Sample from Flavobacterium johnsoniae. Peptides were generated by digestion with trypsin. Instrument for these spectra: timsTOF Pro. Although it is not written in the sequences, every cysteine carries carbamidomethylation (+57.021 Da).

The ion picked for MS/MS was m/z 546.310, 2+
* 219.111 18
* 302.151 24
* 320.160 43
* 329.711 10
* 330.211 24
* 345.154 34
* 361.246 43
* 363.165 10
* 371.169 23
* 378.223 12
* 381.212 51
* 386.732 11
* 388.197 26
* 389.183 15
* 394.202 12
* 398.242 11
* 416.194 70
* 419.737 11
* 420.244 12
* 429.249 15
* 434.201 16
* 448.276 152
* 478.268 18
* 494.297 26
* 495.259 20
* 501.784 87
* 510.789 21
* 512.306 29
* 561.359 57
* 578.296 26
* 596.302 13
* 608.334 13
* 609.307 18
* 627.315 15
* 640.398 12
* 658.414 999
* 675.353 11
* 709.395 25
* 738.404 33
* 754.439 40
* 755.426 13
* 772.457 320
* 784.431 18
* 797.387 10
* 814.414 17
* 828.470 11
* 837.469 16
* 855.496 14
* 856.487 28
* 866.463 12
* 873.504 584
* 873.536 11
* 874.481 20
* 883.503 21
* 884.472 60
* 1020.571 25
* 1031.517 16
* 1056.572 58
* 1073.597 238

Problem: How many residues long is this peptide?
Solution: 10 amino acid residues.

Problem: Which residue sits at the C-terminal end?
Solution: Lysine (K)

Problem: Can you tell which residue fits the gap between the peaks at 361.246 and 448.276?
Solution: The difference is 87.030, which corresponds to serine (S), residue mass 87.032.

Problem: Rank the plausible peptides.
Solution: AFTNPISTLK
Assignment confidence: 99%

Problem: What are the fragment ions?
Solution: {"361.246": "y(3) +TLK", "448.276": "y(4) +S", "561.359": "y(5) +I", "658.414": "y(6) +P", "329.711": "y(6)²⁺", "772.457": "y(7) +N", "386.732": "y(7)²⁺", "873.504": "y(8) +T", "1020.571": "y(9) +F", "510.789": "y(9)²⁺", "219.111": "b(2) +AF", "320.160": "b(3) +T", "434.201": "b(4) +N", "640.398": "y(6)-H2O", "754.439": "y(7)-H2O", "755.426": "y(7)-NH3", "378.223": "y(7)-NH3²⁺", "855.496": "y(8)-H2O", "856.487": "y(8)-NH3", "501.784": "y(9)-H2O²⁺", "302.151": "b(3)-H2O", "416.194": "b(4)-H2O", "627.315": "b(6)-NH3", "814.414": "b(8)-H2O", "345.154": "FTN-H2O internal", "363.165": "FTN internal", "512.306": "PISTL internal"}

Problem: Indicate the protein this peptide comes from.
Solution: TonB-linked outer membrane protein, SusC/RagA family (SAMN05444388_102376, A0A1M5J463), residues 243 to 252 (other genes whose proteins hold it: 1).

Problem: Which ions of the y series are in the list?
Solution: y3, y4, y5, y6, y7, y8 and y9.

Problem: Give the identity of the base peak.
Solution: mz=658.414; ion=y(6); description=the last 6 residues (PISTLK), charge 1+